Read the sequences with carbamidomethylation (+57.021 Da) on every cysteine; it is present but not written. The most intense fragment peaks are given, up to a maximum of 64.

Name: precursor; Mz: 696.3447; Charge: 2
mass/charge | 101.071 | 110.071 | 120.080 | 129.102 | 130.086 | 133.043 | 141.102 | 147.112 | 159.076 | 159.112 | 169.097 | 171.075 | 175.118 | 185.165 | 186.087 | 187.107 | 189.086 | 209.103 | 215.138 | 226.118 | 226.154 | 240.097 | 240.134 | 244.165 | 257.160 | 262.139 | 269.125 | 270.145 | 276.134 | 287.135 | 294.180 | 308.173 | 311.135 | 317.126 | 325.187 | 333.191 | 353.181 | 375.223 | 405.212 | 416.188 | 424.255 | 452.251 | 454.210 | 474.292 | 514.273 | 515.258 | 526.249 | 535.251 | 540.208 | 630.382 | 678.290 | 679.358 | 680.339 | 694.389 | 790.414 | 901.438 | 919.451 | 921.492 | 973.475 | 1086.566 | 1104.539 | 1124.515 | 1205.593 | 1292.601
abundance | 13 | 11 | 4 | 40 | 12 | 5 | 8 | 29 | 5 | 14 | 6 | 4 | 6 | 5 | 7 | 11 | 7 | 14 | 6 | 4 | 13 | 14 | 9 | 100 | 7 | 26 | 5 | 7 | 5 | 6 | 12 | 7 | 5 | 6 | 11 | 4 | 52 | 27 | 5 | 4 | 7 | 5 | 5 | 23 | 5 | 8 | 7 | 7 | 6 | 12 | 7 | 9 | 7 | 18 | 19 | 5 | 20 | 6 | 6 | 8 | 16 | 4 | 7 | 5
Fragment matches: immonium Q (101.071), y1-H2O+ (129.102), y1-NH3+ (130.086), immonium C(cam) (133.043), y1+ (147.112), a2+ (159.112), b2-H2O+ (169.097), b2+ (187.107), y2+ (262.139), internal-TGQ-H2O (269.125), b3-H2O+ (270.145), internal-TGQ (287.135), internal-CGV (317.126), y3+ (375.223), y4+ (474.292), y9-H2O++ (515.258), y6+ (630.382), y7+ (790.414), y8-H2O+ (901.438), y8+ (919.451), y10+ (1104.539), y11+ (1205.593), y12+ (1292.601)
Possible identities:
#1 VSTGQECGVVLDK, 99%
Formula: C57H98N16O22S
Precursor error: -1.0 ppm
Matched intensity: 43%
Cleavages seen: 10 of 12
Measured neutral mass: 1390.675 Da
Residues whose order the peaks leave open: G4-Q5, G8-V9

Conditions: Biological source: Homo sapiens. Experimental condition: run type: fraction series; strain: HCCLM3; material: cells; health: hepatocellular carcinoma; method: Q Exactive, data-dependent LC-MS/MS. Fragmented by HCD.